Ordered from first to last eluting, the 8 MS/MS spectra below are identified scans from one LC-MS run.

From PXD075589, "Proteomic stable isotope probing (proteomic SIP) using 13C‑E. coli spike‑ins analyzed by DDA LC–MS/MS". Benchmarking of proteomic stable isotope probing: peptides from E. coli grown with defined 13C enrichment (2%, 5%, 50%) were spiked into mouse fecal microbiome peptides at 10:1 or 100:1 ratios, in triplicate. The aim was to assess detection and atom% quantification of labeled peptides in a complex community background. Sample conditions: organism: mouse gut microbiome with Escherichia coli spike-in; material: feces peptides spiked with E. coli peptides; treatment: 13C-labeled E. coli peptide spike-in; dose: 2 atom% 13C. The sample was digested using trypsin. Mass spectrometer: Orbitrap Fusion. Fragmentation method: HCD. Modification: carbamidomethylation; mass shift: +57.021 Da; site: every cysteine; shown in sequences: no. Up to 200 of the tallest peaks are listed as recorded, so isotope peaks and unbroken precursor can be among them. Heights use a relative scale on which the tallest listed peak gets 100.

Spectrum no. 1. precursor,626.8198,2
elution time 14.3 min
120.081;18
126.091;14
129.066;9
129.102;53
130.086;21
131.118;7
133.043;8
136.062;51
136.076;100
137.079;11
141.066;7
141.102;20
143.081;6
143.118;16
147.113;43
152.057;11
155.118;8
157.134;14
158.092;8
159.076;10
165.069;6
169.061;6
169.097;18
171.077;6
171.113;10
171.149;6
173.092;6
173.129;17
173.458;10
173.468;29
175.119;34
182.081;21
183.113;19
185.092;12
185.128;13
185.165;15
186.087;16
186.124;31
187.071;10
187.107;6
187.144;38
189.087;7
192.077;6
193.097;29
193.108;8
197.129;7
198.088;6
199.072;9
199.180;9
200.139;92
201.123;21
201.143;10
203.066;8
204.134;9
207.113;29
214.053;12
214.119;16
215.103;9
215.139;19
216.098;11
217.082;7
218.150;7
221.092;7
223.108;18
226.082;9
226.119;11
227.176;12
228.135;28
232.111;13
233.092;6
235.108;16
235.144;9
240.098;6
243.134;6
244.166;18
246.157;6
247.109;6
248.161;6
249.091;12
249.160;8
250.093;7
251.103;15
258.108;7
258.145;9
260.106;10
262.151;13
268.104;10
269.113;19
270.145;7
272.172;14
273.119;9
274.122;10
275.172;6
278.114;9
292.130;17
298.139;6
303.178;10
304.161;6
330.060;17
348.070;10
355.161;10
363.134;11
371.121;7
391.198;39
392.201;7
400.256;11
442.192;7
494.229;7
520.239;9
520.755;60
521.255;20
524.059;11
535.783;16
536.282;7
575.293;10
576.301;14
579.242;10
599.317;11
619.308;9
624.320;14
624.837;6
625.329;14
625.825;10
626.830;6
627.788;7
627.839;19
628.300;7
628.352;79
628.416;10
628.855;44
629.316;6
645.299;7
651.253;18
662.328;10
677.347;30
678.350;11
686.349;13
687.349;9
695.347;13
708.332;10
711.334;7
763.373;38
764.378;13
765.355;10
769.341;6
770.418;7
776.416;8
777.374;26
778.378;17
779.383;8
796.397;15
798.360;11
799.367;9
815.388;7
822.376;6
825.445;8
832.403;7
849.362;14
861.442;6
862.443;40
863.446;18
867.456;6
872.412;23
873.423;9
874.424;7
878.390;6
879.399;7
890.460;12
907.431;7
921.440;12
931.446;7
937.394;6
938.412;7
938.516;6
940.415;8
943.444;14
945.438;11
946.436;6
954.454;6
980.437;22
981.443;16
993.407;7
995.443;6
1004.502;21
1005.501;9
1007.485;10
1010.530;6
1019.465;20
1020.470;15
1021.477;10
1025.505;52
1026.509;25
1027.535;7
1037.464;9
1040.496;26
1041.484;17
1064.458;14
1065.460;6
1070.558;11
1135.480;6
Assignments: y1 at 147.113, y2 at 218.150, y5 at 575.293, y6 at 662.328, y7 at 763.373, y8 at 862.443, y9 at 1025.505, b2 at 228.135, b3 at 391.198, y1-H2O at 129.102, y1-NH3 at 130.086, y2-NH3 at 201.123, y6-NH3 at 645.299, y9-H2O at 1007.485, a2 at 200.139, imm Y at 136.076, imm Y iso1 at 137.079, a2 iso1 at 201.143, b3 iso1 at 392.201, y7 iso1 at 764.378, y8 iso1 at 863.446, y9 iso1 at 1026.509
Candidates:
#1 NLYVTSGHYAK [0.99]
Modifications: none
Elemental formula: C57H85N15O17

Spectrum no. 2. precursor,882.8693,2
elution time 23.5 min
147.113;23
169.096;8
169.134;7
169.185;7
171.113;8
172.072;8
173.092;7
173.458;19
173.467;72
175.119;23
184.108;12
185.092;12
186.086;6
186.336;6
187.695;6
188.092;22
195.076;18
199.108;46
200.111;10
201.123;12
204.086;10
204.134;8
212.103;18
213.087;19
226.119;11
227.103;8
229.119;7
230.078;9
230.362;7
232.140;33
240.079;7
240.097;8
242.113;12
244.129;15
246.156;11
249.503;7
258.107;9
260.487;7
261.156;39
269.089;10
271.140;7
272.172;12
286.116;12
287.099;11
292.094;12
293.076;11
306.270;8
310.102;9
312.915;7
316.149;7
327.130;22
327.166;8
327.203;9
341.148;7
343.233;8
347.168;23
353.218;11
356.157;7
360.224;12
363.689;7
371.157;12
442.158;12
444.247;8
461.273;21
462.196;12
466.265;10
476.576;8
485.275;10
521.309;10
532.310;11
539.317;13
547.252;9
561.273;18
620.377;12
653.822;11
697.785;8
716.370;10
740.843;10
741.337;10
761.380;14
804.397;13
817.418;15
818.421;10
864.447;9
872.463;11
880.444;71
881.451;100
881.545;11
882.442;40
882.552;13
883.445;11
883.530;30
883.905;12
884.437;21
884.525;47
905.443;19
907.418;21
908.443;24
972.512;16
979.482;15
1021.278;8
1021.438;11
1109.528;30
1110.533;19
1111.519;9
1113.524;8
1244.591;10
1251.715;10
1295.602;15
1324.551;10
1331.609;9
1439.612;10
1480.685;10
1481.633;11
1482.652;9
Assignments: y1 at 147.113, y2 at 261.156, y3 at 360.224, y4 at 461.273, y5 at 532.310, y7 at 761.380, y8 at 908.443, y9 at 979.482, y12 at 1324.551, b2 at 212.103, b3 at 327.130, y2-NH3 at 244.129, y4-NH3 at 444.247, b2-NH3 at 195.076, b3-NH3 at 310.102, a2 at 184.108
Candidates:
#1 NPDNDDDAFDNATVNK [0.99]
Modifications: none
Elemental formula: C71H105N21O32

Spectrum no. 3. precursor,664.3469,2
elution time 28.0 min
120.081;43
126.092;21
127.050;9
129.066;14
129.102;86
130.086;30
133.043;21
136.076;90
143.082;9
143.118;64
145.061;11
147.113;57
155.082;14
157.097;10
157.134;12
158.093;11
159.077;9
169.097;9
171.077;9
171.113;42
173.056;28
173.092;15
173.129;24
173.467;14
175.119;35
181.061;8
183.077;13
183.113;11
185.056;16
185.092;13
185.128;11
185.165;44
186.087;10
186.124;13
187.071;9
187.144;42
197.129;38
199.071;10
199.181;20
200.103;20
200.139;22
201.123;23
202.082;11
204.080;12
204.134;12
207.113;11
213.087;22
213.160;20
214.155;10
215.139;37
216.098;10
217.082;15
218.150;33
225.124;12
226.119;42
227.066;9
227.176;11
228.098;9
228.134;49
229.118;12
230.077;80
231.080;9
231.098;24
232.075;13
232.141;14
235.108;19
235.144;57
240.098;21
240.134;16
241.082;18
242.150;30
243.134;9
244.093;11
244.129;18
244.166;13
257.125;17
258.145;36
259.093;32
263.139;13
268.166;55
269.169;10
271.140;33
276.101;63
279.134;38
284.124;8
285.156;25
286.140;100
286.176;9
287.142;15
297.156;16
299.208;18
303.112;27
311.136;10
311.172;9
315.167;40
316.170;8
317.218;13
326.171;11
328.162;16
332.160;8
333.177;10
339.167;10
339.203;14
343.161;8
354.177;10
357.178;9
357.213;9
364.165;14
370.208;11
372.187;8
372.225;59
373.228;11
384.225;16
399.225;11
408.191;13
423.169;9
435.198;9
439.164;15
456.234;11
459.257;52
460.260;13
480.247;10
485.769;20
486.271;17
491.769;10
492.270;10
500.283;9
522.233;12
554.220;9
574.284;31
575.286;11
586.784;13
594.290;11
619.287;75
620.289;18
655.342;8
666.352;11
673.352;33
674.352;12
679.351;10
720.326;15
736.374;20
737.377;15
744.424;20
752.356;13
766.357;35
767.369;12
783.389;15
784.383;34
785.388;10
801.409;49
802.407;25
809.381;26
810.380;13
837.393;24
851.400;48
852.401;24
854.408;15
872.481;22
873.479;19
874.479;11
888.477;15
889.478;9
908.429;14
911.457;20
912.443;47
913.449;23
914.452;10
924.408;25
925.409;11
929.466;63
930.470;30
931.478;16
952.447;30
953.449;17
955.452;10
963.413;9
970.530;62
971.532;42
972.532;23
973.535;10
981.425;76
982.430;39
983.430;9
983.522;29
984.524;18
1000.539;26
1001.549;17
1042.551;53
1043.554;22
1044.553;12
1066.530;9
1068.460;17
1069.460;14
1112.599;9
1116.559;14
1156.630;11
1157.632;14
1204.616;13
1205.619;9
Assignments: y1 at 147.113, y3 at 372.225, y4 at 459.257, y5 at 574.284, y6 at 673.352, y7 at 801.409, y8 at 929.466, y9 at 1042.551, b2 at 187.071, b3 at 286.140, b4 at 399.225, b6 at 655.342, y1-H2O at 129.102, y1-NH3 at 130.086, y7-NH3 at 784.383, y8-H2O at 911.457, y8-NH3 at 912.443, y8-H2O(2+) at 456.234, a2 at 159.077, a3 at 258.145, int(QVD) at 343.161, int(LQQ) at 370.208, b3 iso1 at 287.142, y3 iso1 at 373.228, y4 iso1 at 460.260, y5 iso1 at 575.286, y6 iso1 at 674.352, y7-NH3 iso1 at 785.388, y7 iso1 at 802.407, y8-NH3 iso1 at 913.449, y8-NH3 iso2 at 914.452, y8 iso1 at 930.470, y8 iso2 at 931.478, y9 iso1 at 1043.554, y9 iso2 at 1044.553
Candidates:
#1 EGVLQQVDSPQK [0.99]
Modifications: none
Elemental formula: C56H94N16O21

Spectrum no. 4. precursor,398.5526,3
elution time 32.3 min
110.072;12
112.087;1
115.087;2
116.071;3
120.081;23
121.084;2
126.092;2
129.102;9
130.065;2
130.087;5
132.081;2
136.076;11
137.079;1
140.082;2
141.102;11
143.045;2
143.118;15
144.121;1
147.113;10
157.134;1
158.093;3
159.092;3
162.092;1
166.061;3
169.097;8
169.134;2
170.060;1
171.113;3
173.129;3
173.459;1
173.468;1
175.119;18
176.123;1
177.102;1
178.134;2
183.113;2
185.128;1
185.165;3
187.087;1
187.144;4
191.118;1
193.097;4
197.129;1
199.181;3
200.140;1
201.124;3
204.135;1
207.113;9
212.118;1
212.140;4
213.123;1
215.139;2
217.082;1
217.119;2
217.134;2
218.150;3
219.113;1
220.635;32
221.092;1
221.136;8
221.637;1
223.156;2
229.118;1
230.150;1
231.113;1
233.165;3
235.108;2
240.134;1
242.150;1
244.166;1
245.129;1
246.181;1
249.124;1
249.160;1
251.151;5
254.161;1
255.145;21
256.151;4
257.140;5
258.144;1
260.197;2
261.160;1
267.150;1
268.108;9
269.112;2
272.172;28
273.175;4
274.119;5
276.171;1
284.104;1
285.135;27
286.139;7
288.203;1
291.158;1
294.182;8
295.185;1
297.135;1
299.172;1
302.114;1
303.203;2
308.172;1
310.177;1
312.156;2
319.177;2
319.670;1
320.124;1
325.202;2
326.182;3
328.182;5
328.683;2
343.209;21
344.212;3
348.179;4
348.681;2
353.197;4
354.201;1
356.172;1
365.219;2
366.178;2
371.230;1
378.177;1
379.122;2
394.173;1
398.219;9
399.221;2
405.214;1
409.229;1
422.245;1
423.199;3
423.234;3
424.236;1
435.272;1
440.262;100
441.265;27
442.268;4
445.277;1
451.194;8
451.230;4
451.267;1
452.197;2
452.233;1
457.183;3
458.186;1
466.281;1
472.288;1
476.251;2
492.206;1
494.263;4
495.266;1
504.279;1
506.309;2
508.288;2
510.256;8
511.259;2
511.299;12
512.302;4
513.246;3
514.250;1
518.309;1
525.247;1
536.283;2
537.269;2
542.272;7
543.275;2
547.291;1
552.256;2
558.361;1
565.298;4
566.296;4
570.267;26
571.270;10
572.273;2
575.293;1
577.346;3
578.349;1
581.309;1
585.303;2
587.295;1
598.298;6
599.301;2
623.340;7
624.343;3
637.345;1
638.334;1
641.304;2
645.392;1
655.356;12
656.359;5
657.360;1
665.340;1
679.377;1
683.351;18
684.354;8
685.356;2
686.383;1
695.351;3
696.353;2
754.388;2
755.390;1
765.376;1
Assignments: y1 at 175.119, y2 at 272.172, y3 at 343.209, y4 at 440.262, y4(2+) at 220.635, y5 at 511.299, b2 at 285.135, b4 at 513.246, b5 at 570.267, b6 at 683.351, b7 at 754.388, y1-NH3 at 158.093, y2-H2O at 254.161, y2-NH3 at 255.145, y3-NH3 at 326.182, y4-NH3 at 423.234, y4-NH3(2+) at 212.118, b5-H2O at 552.256, b6-H2O at 665.340, a2 at 257.140, a5 at 542.272, a6 at 655.356, int(AP-CO) at 141.102, int(GI-CO) at 143.118, int(IA-CO) at 157.134, int(AP) at 169.097, int(GI) at 171.113, int(IA) at 185.128, int(LD-CO) at 201.124, int(HL-CO) at 223.156, int(LD) at 229.118, int(APA) at 240.134, int(GIA) at 242.150, int(HL) at 251.151, int(LDG) at 286.139, int(HLD) at 366.178, int(LDGI) at 399.221, int(HLDG) at 423.199, imm H at 110.072, imm R-NH3 at 112.087, imm F at 120.081, imm F iso1 at 121.084, int(GI-CO) iso1 at 144.121, y1 iso1 at 176.123, y4(2+) iso1 at 221.136, y4(2+) iso2 at 221.637, y2-NH3 iso1 at 256.151, a2 iso1 at 258.144, y2 iso1 at 273.175, y3 iso1 at 344.212, y4-NH3 iso1 at 424.236, y4 iso1 at 441.265, y4 iso2 at 442.268, y5 iso1 at 512.302, b4 iso1 at 514.250, a5 iso1 at 543.275, b5 iso1 at 571.270, b5 iso2 at 572.273, a6 iso1 at 656.359, a6 iso2 at 657.360, b6 iso1 at 684.354, b6 iso2 at 685.356, b7 iso1 at 755.390
Candidates:
#1 FHLDGIAPAPR [0.99]
Modifications: none
Elemental formula: C55H84N16O14

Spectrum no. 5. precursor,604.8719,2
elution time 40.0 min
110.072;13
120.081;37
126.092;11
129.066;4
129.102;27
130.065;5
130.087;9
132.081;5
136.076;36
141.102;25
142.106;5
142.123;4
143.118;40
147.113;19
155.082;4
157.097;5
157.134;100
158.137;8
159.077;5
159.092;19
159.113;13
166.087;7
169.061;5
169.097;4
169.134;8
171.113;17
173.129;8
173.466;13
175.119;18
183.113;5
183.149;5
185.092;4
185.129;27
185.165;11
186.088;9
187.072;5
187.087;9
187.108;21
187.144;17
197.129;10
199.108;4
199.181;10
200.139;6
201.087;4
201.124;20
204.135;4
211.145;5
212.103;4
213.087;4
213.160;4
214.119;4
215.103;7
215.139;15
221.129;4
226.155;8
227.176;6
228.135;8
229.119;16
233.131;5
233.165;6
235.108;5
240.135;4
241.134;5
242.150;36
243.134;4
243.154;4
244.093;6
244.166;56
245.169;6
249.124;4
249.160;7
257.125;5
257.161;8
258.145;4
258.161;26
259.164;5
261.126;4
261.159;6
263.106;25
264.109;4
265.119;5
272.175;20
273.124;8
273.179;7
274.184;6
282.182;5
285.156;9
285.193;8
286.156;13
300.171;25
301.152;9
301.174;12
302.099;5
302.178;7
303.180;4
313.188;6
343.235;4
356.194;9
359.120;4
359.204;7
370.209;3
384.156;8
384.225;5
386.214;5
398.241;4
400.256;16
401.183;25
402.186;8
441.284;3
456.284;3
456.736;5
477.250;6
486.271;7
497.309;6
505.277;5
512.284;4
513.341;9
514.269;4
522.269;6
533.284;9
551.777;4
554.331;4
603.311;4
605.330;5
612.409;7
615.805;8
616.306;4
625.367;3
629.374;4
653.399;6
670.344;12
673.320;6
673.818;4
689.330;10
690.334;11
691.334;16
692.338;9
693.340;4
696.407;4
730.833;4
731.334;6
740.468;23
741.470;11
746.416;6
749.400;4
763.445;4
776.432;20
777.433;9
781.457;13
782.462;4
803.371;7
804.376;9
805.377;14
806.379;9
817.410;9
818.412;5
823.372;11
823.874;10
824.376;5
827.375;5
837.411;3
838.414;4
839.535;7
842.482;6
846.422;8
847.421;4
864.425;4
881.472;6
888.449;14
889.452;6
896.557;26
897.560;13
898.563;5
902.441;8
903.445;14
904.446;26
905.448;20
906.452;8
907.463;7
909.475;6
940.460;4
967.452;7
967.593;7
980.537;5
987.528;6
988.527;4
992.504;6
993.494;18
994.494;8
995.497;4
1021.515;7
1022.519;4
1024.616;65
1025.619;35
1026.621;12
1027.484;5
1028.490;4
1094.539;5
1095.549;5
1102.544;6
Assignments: y1 at 147.113, y2 at 244.166, y3 at 343.235, y4 at 400.256, y5 at 513.341, y6 at 612.409, y7 at 740.468, y8 at 839.535, y9 at 896.557, y10 at 967.593, y11 at 1024.616, b2 at 185.129, b3 at 242.150, b4 at 313.188, b5 at 370.209, b8 at 696.407, y1-H2O at 129.102, y1-NH3 at 130.087, y2-H2O at 226.155, a2 at 157.134, a4 at 285.193, int(GAG) at 186.088, int(AGV) at 228.135, int(GVQ) at 285.156, int(AGVQ) at 356.194, int(GVQV) at 384.225, int(QVIG) at 398.241, a2 iso1 at 158.137, b3 iso1 at 243.154, y2 iso1 at 245.169, y7 iso1 at 741.470, y9 iso1 at 897.560, y9 iso2 at 898.563, y11 iso1 at 1025.619, y11 iso2 at 1026.621
Candidates:
#1 AIGAGVQVIGVPK [0.99]
Modifications: none
Elemental formula: C55H97N15O15

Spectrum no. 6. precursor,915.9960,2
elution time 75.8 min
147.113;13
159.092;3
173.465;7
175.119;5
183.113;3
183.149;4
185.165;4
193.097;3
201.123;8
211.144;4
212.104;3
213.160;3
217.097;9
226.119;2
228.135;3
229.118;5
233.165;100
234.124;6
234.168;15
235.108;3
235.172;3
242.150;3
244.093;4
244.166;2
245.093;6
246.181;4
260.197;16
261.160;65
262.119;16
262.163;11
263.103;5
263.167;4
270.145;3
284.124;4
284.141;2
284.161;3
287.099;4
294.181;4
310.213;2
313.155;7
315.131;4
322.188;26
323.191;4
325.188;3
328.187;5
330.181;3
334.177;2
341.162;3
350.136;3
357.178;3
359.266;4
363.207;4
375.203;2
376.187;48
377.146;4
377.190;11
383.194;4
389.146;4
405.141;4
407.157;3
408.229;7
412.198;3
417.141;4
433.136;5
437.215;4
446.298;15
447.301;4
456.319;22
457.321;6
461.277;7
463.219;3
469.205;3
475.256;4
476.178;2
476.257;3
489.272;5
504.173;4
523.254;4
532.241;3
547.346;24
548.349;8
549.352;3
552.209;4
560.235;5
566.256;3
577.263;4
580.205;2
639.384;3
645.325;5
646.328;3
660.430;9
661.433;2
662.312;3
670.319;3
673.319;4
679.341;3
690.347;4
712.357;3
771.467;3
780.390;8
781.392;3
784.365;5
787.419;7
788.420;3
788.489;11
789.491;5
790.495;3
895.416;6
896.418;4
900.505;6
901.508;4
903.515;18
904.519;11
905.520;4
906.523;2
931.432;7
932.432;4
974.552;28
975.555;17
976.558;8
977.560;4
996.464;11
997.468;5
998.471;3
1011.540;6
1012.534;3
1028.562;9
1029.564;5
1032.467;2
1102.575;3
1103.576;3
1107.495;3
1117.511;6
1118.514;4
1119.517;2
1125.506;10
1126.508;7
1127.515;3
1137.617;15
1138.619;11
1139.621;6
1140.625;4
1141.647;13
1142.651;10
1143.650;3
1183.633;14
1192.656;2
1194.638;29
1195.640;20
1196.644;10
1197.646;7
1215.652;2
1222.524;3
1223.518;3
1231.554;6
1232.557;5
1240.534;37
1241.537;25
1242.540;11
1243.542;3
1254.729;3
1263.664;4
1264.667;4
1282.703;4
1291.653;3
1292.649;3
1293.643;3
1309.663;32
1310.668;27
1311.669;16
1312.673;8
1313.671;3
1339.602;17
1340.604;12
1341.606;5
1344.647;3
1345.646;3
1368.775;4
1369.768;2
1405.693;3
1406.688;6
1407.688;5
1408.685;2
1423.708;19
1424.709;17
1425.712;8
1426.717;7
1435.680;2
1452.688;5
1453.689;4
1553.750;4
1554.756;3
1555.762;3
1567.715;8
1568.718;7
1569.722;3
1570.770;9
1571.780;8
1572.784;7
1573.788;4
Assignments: y1 at 147.113, y2 at 246.181, y3 at 359.266, y4 at 456.319, y7 at 787.419, y8 at 900.505, y9 at 1028.562, y10 at 1141.647, y11 at 1254.729, y12 at 1368.775, b3 at 334.177, b4 at 463.219, b5 at 577.263, b6 at 690.347, y9-NH3 at 1011.540, b5-NH3 at 560.235, b6-NH3 at 673.319, y4 iso1 at 457.321, y7 iso1 at 788.420, y8 iso1 at 901.508, y9 iso1 at 1029.564, y10 iso1 at 1142.651, y10 iso2 at 1143.650, y12 iso1 at 1369.768
Candidates:
#1 IGYENLLQLTDDPLVK [0.90]
Modifications: none
Elemental formula: C83H135N19O27

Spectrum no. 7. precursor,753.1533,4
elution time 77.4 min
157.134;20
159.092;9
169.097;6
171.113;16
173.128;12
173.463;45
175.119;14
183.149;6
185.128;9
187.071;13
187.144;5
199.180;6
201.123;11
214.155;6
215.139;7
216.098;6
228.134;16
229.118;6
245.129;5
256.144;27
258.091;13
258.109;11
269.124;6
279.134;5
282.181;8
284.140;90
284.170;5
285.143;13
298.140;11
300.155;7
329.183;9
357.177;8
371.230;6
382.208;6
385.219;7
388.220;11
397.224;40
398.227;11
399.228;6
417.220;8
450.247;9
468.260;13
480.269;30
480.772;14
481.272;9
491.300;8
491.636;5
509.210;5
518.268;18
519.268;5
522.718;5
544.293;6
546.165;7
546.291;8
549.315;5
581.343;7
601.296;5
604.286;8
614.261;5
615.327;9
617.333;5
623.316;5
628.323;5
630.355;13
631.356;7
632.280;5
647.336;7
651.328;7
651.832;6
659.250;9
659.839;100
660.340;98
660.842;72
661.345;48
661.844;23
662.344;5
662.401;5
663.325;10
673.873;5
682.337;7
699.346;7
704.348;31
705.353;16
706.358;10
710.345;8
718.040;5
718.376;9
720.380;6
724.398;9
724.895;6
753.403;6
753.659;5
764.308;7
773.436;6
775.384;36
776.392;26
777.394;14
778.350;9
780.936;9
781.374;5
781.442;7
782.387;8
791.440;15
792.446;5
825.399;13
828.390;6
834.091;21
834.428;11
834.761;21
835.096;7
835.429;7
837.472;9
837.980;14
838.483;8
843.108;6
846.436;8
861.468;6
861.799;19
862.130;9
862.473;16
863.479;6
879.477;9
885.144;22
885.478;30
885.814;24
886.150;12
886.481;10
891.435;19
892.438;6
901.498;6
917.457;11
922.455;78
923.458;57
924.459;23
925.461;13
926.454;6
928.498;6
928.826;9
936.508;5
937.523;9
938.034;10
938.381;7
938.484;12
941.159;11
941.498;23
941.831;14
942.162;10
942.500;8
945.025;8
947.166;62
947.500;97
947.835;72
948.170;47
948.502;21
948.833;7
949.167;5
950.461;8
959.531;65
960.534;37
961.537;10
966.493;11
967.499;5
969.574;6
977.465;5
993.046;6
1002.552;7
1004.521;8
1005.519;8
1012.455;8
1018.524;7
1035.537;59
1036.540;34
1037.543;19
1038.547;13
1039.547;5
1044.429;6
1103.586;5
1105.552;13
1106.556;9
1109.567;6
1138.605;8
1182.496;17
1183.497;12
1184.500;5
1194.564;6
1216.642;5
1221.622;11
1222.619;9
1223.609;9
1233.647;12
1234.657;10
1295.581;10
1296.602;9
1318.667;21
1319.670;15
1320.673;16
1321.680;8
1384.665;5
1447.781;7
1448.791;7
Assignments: y2 at 284.170, y3 at 385.219, y9 at 1105.552, y10 at 1233.647, y10(2+) at 617.333, y11(2+) at 673.873, y12 at 1447.781, y12(2+) at 724.398, y13(2+) at 780.936, y14(2+) at 837.472, y23(3+) at 861.468, y24(3+) at 885.144, y26(3+) at 947.166, b2 at 171.113, b3 at 228.134, b4 at 357.177, y17-H2O(2+) at 993.046, b22-H2O(2+) at 1109.567, a4 at 329.183, y12(2+) iso1 at 724.895, y13(2+) iso1 at 781.442, y14(2+) iso1 at 837.980, y14(2+) iso2 at 838.483, y24(3+) iso1 at 885.478, y24(3+) iso2 at 885.814, y24(3+) iso3 at 886.150, y26(3+) iso1 at 947.500, y26(3+) iso2 at 947.835, y26(3+) iso3 at 948.170, y9 iso1 at 1106.556, y10 iso1 at 1234.657, y12 iso1 at 1448.791
Candidates:
#1 GLGEAGGHSQIESILITIKDDTIYLTHK [0.90]
Modifications: none
Elemental formula: C133H217N35O44

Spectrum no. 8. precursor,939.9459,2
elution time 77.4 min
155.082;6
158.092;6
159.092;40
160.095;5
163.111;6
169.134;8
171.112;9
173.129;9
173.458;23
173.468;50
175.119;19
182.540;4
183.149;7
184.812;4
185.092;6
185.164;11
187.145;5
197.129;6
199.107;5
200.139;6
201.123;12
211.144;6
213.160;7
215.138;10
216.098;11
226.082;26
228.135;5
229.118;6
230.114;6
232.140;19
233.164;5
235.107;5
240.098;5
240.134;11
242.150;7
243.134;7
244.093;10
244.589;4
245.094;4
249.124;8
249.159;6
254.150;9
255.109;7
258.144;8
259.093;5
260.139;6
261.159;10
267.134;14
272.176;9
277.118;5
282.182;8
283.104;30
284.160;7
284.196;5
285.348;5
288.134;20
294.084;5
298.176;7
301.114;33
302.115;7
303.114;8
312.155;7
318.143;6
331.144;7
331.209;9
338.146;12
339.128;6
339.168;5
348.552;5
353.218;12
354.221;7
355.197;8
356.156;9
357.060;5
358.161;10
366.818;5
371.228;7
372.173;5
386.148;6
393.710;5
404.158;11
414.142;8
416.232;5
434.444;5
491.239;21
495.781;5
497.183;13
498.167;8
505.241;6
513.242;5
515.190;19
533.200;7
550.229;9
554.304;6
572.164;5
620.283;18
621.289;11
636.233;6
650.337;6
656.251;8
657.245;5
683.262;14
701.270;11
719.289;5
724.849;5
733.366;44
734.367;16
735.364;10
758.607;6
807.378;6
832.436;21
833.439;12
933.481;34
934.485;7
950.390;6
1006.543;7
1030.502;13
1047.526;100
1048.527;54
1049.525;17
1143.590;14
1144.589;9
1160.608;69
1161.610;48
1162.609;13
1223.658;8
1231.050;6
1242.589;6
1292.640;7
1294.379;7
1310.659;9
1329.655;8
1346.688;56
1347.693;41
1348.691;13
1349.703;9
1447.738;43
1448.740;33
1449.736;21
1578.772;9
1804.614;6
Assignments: y1 at 175.119, y2 at 232.140, y3 at 331.209, y4 at 491.239, y5 at 620.283, y6 at 733.366, y7 at 832.436, y8 at 933.481, y9 at 1047.526, y10 at 1160.608, y11 at 1346.688, y12 at 1447.738, y13 at 1578.772, b2 at 244.093, b3 at 301.114, b5 at 533.200, b6 at 719.289, y1-NH3 at 158.092, y9-NH3 at 1030.502, y10-NH3 at 1143.590, y11-NH3 at 1329.655, b2-H2O at 226.082, b3-H2O at 283.104, b4-H2O at 414.142, b5-H2O at 515.190, b6-H2O at 701.270, b11-NH3 at 1242.589, a2 at 216.098, int(TV-CO) at 173.129, int(VI-CO) at 185.164, int(IN-CO) at 200.139, int(TV) at 201.123, int(VI) at 213.160, int(IE-CO) at 215.138, int(IN) at 228.135, int(IE) at 243.134, int(TW-CO) at 260.139, int(TW) at 288.134, int(NGM) at 303.114, int(NGMT) at 404.158, imm W at 159.092, imm W iso1 at 160.095, b3 iso1 at 302.115, y5 iso1 at 621.289, y6 iso1 at 734.367, y6 iso2 at 735.364, y7 iso1 at 833.439, y8 iso1 at 934.485, y9 iso1 at 1048.527, y9 iso2 at 1049.525, y10-NH3 iso1 at 1144.589, y10 iso1 at 1161.610, y10 iso2 at 1162.609, y11 iso1 at 1347.693, y11 iso2 at 1348.691, y11 iso3 at 1349.703, y12 iso1 at 1448.740, y12 iso2 at 1449.736
Candidates:
#1 ENGMTWINTVIECVGR [0.99]
Modifications: only the fixed ones
Elemental formula: C79H127N23O26S2